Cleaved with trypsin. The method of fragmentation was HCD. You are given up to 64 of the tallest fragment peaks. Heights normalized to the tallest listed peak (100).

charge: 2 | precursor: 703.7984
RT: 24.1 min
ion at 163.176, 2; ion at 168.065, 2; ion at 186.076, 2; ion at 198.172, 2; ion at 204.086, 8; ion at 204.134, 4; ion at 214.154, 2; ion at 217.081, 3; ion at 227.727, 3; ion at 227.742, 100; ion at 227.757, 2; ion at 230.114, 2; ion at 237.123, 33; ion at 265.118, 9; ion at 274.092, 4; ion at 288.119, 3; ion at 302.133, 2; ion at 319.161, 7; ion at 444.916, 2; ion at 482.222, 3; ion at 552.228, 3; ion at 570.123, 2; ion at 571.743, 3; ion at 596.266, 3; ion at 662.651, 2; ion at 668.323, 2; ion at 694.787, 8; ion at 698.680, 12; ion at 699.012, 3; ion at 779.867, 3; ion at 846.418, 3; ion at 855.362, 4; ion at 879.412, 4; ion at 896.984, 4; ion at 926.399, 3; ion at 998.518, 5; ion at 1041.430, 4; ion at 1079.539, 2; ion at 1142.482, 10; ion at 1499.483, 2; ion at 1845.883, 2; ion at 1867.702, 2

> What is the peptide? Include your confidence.
TYTDAMQNYN[Deamidated]GK
Chance of being right: 99%

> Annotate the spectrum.
204.134	y2
319.161	y3
482.222	y4
596.266	y5
855.362	y7
926.399	y8
1041.430	y9
1142.482	y10
571.743	y10 2+
265.118	b2
552.228	b5
302.133	y3-NH3
237.123	a2
694.787	prec-H2O 2+
288.119	int. TDA

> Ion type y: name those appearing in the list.
y2, y3, y4, y5, y7, y8, y9 and y10.

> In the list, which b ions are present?
b2 and b5.

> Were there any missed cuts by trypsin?
Count: 0.

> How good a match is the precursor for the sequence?
Calculation gives m/z 703.7983, hence an error of +0.2 ppm.